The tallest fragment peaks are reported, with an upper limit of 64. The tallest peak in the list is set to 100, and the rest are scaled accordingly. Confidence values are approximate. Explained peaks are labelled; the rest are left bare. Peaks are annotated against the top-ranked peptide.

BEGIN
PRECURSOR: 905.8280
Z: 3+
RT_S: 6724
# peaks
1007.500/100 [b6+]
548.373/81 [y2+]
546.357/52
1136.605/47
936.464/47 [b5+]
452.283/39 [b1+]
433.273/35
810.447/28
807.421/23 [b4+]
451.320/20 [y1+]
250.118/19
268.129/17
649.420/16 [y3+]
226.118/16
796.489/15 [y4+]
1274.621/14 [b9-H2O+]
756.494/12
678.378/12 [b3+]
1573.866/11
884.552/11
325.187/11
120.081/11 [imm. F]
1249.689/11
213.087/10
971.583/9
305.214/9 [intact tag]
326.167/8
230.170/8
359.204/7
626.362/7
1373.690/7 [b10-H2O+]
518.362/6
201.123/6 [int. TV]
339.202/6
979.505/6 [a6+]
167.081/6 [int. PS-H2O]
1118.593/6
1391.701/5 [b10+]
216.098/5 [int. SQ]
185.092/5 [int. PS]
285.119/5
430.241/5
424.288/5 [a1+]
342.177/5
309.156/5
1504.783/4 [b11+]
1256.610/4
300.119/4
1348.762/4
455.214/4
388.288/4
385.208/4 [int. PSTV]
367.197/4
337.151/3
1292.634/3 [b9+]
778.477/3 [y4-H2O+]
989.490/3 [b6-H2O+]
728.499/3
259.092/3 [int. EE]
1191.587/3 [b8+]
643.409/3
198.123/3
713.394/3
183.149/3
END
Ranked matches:
#1 [TMTpro]-FPEEEAPSTVLSQSLFTPK[TMTpro]	0.99
Modified residues: a TMTpro tag on the N-terminus and a TMTpro tag on K19; Elemental formula: C112[13C]14H197N23[15N]4O38; Monoisotopic mass: 2714.4664 Da; Mass error: -1.6 ppm; Explained intensity: 53%; Cleavages seen: 13 of 18; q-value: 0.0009; Source protein: Dolichyl-diphosphooligosaccharide--protein glycosyltransferase subunit 2 (Rpn2, Q9DBG6); Protein's organism: Mus musculus; Residues the ladder does not order: P2-E3, P7-S8, S12-L15

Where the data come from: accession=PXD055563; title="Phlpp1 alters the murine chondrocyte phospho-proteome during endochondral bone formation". The sample analysed here came from Mus musculus. Protein digestion was performed with trypsin. Source instrument: Orbitrap Fusion Lumos.